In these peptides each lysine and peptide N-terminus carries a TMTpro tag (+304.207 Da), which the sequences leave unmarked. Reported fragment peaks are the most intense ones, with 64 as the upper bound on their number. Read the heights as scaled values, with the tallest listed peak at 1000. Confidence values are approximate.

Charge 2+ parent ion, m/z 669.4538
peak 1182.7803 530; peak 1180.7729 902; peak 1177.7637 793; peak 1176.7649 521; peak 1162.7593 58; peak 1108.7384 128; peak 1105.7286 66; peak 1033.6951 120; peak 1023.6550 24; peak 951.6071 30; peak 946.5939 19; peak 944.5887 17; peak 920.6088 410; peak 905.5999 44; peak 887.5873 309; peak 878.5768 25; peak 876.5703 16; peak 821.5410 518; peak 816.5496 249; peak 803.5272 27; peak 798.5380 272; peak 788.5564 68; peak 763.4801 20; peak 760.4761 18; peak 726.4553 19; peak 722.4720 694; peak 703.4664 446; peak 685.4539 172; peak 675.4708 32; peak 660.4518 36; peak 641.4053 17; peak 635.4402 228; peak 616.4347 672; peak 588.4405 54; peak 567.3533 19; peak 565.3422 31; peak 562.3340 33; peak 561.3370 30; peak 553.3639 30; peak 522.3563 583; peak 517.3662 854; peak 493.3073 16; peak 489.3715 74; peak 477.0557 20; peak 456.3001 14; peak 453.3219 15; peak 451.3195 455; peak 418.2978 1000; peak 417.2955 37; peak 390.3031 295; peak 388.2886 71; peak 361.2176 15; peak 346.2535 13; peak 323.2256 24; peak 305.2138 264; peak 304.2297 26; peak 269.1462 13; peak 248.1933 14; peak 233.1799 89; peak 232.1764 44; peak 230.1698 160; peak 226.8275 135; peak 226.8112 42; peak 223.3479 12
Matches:
1) LVVSIAK: 99%
Mods: only the fixed ones; Formula: C50[13C]14H114N10[15N]4O15; Calculated mass: 1336.8939 Da; Error: -0.7 ppm; Cleavages seen: 6 of 6; Order taken from the database: none
Fragment assignments:
peak 1182.7803 530 "?"; peak 1180.7729 902 "?"; peak 1177.7637 793 "?"; peak 1176.7649 521 "?"; peak 1162.7593 58 "?"; peak 1108.7384 128 "?"; peak 1105.7286 66 "?"; peak 1033.6951 120 "?"; peak 1023.6550 24 "?"; peak 951.6071 30 "?"; peak 946.5939 19 "?"; peak 944.5887 17 "?"; peak 920.6088 410 "y_6"; peak 905.5999 44 "?"; peak 887.5873 309 "b_6"; peak 878.5768 25 "?"; peak 876.5703 16 "?"; peak 821.5410 518 "y_5"; peak 816.5496 249 "b_5"; peak 803.5272 27 "y_5-H2O"; peak 798.5380 272 "b_5-H2O"; peak 788.5564 68 "a_5"; peak 763.4801 20 "?"; peak 760.4761 18 "?"; peak 726.4553 19 "?"; peak 722.4720 694 "y_4"; peak 703.4664 446 "b_4"; peak 685.4539 172 "b_4-H2O"; peak 675.4708 32 "a_4"; peak 660.4518 36 "precursor-H2O++"; peak 641.4053 17 "?"; peak 635.4402 228 "y_3"; peak 616.4347 672 "b_3"; peak 588.4405 54 "a_3"; peak 567.3533 19 "?"; peak 565.3422 31 "?"; peak 562.3340 33 "?"; peak 561.3370 30 "?"; peak 553.3639 30 "?"; peak 522.3563 583 "y_2"; peak 517.3662 854 "b_2"; peak 493.3073 16 "?"; peak 489.3715 74 "a_2"; peak 477.0557 20 "?"; peak 456.3001 14 "?"; peak 453.3219 15 "?"; peak 451.3195 455 "y_1"; peak 418.2978 1000 "b_1"; peak 417.2955 37 "?"; peak 390.3031 295 "a_1"; peak 388.2886 71 "?"; peak 361.2176 15 "?"; peak 346.2535 13 "?"; peak 323.2256 24 "?"; peak 305.2138 264 "tag ion"; peak 304.2297 26 "?"; peak 269.1462 13 "?"; peak 248.1933 14 "?"; peak 233.1799 89 "?"; peak 232.1764 44 "?"; peak 230.1698 160 "?"; peak 226.8275 135 "?"; peak 226.8112 42 "?"; peak 223.3479 12 "?"

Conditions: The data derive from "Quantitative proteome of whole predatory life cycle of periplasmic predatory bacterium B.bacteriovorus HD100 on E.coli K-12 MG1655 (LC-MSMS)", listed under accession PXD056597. Source species: Bdellovibrio bacteriovorus HD100. The sample: strain: HD100 and K-12 MG1655; material: cell pellet; genotype: wild type; medium: Ca/HEPES buffer. Peptides were produced with trypsin as the protease. Mass spectrometer used: Orbitrap Fusion Lumos.